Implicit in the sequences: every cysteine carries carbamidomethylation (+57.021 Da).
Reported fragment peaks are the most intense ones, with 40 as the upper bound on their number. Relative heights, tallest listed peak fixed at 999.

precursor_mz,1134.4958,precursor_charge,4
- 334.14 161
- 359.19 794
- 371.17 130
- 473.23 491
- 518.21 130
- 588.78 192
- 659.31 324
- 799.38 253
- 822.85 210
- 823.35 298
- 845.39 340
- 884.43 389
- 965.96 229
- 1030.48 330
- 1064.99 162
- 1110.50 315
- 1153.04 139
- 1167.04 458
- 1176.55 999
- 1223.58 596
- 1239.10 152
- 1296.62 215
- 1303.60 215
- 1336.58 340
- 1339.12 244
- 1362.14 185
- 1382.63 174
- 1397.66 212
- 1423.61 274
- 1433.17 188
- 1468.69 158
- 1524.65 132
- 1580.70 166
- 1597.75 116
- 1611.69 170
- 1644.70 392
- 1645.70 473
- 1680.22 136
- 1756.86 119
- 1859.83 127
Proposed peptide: ERLQSPEERDELDGLYECILCASCSTSCPSFWWNPDK - 99%
Modifications: only the fixed ones
Formula: C193H288N52O67S4
Theoretical neutral mass: 4533.9610 Da
Precursor error: -1.5 ppm
Explained intensity: 67%
Backbone bonds with an ion: 19 of 36
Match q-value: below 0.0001
Protein match: Succinate dehydrogenase iron-sulfur subunit (sdhB, Q0K8G0)
Organism: Cupriavidus necator
Neutral mass: 4533.954 Da
Labelled peaks:
- 334.14 161 ?
- 359.19 794 y3
- 371.17 130 ?
- 473.23 491 y4
- 518.21 130 ?
- 588.78 192 y9^2
- 659.31 324 y5
- 799.38 253 b13^2
- 822.85 210 ?
- 823.35 298 ?
- 845.39 340 y6
- 884.43 389 b15^2
- 965.96 229 b16^2
- 1030.48 330 b17^2
- 1064.99 162 ?
- 1110.50 315 b18^2
- 1153.04 139 ?
- 1167.04 458 b19^2
- 1176.55 999 y9
- 1223.58 596 b20^2
- 1239.10 152 ?
- 1296.62 215 ?
- 1303.60 215 b21^2
- 1336.58 340 y10
- 1339.12 244 b22^2
- 1362.14 185 ?
- 1382.63 174 b23^2
- 1397.66 212 ?
- 1423.61 274 y11
- 1433.17 188 ?
- 1468.69 158 ?
- 1524.65 132 y12
- 1580.70 166 ?
- 1597.75 116 b13
- 1611.69 170 y13
- 1644.70 392 ?
- 1645.70 473 ?
- 1680.22 136 b28^2
- 1756.86 119 ?
- 1859.83 127 ?

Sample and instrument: Species: Cupriavidus necator H16. Digestion enzyme: trypsin. MS2 spectra: HCD, acquired on Q Exactive HF.